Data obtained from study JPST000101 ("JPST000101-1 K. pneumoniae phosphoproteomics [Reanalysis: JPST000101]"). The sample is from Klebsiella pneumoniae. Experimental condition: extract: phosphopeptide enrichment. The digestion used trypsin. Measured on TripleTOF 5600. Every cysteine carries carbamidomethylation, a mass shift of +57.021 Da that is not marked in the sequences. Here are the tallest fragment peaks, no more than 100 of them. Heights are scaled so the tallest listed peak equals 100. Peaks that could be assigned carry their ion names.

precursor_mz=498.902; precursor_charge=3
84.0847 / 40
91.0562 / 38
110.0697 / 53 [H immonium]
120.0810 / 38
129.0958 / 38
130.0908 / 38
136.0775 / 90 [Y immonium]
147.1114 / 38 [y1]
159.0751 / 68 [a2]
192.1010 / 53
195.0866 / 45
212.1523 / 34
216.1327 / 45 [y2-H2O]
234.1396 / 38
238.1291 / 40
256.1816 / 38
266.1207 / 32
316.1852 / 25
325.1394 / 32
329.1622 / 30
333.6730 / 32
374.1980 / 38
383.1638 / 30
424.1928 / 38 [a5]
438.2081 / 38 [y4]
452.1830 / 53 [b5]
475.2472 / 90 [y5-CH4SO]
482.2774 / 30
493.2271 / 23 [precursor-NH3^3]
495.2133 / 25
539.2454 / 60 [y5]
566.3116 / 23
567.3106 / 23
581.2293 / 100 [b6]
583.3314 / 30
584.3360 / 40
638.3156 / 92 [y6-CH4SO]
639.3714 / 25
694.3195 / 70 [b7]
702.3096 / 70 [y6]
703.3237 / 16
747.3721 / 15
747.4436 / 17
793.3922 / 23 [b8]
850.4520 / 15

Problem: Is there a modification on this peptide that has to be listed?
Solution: Yes. Modification entry: oxidation on M12.

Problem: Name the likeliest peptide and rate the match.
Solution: DAAGHELVYTGM(+15.99)SK (firm)